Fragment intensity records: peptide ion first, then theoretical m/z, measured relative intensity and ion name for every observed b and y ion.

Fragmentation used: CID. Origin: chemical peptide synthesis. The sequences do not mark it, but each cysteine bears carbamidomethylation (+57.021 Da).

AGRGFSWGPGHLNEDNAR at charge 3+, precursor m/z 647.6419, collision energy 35
246.1561 2 y2
285.1670 2 b3
342.1884 1 b4
359.6594 2 y6++
360.1990 32 y3
381.6877 1 b7++
416.2014 1 y7++
458.7249 4 b9++
475.2259 17 y4
484.7309 39 y8++
487.2356 3 b10++
489.2568 6 b5
513.2416 5 y9++
555.7650 63 b11++
561.7679 28 y10++
576.2889 8 b6
590.2787 37 y11++
604.2686 20 y5
612.3071 36 b12++
669.3286 18 b13++
683.3184 10 y12++
718.3115 100 y6
726.8344 12 y13++
733.8499 10 b14++
762.3682 24 b7
791.3633 50 b15++
800.3686 2 y14++
819.3896 50 b8
828.8793 6 y15++
831.3955 81 y7
848.3848 15 b16++
883.9033 12 b17++
906.9299 3 y16++
916.4424 2 b9
968.4544 18 y8
973.4639 33 b10
1025.4760 9 y9
1110.5228 4 b11
1122.5287 4 y10
1179.5502 2 y11

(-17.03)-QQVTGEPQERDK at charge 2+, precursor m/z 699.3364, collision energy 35
240.0979 8 b2
339.1663 8 b3
386.7010 7 y6++
418.2408 6 y3
440.2140 15 b4
451.2223 2 y7++
479.7331 21 y8++
497.2354 6 b5
530.2569 22 y9++
547.2834 5 y4
579.7911 12 y10++
626.2780 7 b6
643.8204 2 y11++
675.3420 3 y5
772.3948 100 y6
901.4374 5 y7
958.4589 19 y8
980.4319 1 b9
1059.5065 10 y9
1136.5331 2 b10
1251.5601 8 b11

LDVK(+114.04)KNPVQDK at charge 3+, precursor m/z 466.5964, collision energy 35
147.1128 2 y1
229.1183 20 b2
262.1397 3 y2
293.6634 45 y5++
328.1867 4 b3
349.7134 5 b5++
350.6848 8 y6++
390.1983 22 y3
406.7349 31 b6++
414.7323 8 y7++
455.2613 24 b7++
489.2667 8 y4
504.7955 6 b8++
535.8013 30 y8++
568.8248 4 b9++
570.3246 10 b4
585.3355 100 y9++
586.3195 59 y5
626.3382 12 b10++
642.8489 65 y10++
698.4196 8 b5
700.3624 7 y6
812.4625 7 b6
828.4574 1 y7

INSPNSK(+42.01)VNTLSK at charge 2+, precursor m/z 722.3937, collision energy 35
228.1343 5 b2
234.1448 5 y2
315.1663 7 b3
347.2289 5 y3
448.2766 7 y4
516.7878 3 y9++
526.2620 1 b5
562.3195 23 y5
565.3142 62 y10++
608.8303 100 y11++
613.2940 1 b6
661.3879 19 y6
665.8517 12 y12++
783.3995 4 b7
831.4935 7 y7
882.4680 7 b8
918.5255 11 y8
996.5109 3 b9
1032.5684 4 y9
1097.5586 3 b10
1129.6212 38 y10
1210.6426 7 b11
1216.6532 27 y11
1297.6747 2 b12

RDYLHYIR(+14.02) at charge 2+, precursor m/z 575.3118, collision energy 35
189.1346 39 y1
272.1353 36 b2
301.6741 7 y4++
302.2187 7 y2
343.1745 69 b5++
358.2161 2 y5++
424.7061 100 b6++
435.1987 6 b3
439.7478 4 y6++
465.2820 16 y3
481.2481 37 b7++
497.2613 12 y7++
548.2827 24 b4
602.3409 19 y4
685.3416 47 b5
715.4250 14 y5
848.4050 36 b6
878.4883 71 y6
961.4890 90 b7
993.5153 31 y7